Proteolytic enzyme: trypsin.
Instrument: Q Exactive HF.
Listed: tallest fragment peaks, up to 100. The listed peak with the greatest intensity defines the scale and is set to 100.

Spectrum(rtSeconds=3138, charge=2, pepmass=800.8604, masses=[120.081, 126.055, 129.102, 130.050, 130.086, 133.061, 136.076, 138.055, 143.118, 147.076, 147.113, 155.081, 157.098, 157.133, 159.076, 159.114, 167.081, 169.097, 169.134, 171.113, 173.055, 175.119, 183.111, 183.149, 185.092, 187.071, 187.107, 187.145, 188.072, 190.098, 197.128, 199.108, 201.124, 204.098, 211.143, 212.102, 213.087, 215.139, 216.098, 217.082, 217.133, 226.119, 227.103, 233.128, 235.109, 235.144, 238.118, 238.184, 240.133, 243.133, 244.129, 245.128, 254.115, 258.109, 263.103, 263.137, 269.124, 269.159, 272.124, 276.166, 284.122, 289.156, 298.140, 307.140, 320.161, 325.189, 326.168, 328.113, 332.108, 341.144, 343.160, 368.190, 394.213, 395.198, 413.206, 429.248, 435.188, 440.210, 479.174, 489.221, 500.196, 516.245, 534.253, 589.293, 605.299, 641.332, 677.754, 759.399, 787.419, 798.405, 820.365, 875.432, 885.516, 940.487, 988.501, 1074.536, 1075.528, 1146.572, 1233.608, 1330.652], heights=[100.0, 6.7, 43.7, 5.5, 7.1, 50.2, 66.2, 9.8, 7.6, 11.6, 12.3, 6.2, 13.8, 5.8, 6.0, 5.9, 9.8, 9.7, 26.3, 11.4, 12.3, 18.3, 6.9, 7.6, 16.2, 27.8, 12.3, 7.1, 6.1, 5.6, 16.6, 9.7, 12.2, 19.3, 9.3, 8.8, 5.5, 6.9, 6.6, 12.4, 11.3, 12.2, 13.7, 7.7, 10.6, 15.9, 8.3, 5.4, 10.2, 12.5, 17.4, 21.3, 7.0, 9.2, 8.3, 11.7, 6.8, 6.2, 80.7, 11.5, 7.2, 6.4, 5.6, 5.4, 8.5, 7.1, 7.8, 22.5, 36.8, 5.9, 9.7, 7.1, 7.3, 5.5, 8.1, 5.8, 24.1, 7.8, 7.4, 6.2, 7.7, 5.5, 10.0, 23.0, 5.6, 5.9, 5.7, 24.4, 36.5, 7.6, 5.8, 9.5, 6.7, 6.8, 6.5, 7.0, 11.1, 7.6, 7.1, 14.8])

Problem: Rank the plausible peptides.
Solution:
1. DGVYVAQSVTDDFAN	0.99

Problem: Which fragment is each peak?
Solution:
133.061,y_1+
204.098,y_2+
173.055,b_2+
272.124,b_3+
435.188,b_4+
534.253,b_5+
187.071,y_2-NH3+
254.115,b_3-H2O+
516.245,b_5-H2O+
244.129,a_3+
320.161,int(GVY)
332.108,int(TDD)
479.174,int(TDDF)
120.081,Imm-F
136.076,Imm-Y
188.072,y_2-NH3+ isotope

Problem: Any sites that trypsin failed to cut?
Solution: No site was missed.